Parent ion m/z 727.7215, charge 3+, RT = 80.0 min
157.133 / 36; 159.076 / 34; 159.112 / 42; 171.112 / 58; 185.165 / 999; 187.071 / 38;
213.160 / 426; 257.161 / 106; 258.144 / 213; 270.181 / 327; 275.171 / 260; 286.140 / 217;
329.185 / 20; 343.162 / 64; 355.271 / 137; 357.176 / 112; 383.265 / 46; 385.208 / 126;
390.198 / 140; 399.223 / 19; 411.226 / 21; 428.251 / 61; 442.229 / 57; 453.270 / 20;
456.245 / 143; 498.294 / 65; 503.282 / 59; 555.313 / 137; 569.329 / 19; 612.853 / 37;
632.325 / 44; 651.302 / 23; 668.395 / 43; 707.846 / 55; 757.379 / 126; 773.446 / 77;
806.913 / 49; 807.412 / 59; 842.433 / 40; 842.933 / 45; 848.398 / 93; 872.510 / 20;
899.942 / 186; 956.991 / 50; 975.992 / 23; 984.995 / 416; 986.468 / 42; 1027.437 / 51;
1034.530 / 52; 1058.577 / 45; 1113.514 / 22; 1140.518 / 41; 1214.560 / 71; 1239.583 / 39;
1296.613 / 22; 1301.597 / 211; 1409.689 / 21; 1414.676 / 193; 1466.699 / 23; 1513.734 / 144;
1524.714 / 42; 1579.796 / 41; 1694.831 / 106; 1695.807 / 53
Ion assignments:
  185.165 a2
  213.160 b2
  984.995 y18 2+
  270.181 b3
  275.171 y2
  286.140 internal GID
  258.144 y2-NH3
  1301.597 y11
  1414.676 y12
  899.942 y16 2+
  1513.734 y13
  390.198 y3
  355.271 a4
  757.379 y13 2+
  385.208 internal VGID
  357.176 internal IDQ
  257.161 y2-H2O
  848.398 y7
  1214.560 y10
  498.294 b5
  503.282 y4
  807.412 y14 2+ M+1
  171.112 internal GI
  707.846 y12 2+
  1034.530 y19 2+
  806.913 y14 2+
  383.265 b4
  842.933 y15 2+ M+1
  632.325 y5
  668.395 b7
  842.433 y15 2+
  187.071 internal DA
  159.076 internal DA-CO
  975.992 y18-H2O 2+
  651.302 y11 2+
  1113.514 y9
  569.329 b6
  399.223 internal IDAV
Suggested sequence: IVGIDAVVLSTQHSEEIDQK
Certainty: confident
Modifications: none; Calculated monoisotopic mass: 2180.1325 Da; Share of listed intensity explained: 80%; From protein: S-adenosylmethionine synthase (metK, P0A819); Position in protein: 178-197; Observed mass: 2180.143 Da

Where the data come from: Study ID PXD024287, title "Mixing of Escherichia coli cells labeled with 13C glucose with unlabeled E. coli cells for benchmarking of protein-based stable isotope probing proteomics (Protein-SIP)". Sample: Escherichia coli. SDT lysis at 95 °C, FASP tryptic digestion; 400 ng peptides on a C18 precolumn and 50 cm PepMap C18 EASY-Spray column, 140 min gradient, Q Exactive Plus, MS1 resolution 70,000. The sample: strain: K-12; material: cell pellet; medium: M9 minimal medium with glucose. Enzyme used for proteolysis: trypsin. Spectra from Q Exactive Plus, fragmentation method HCD.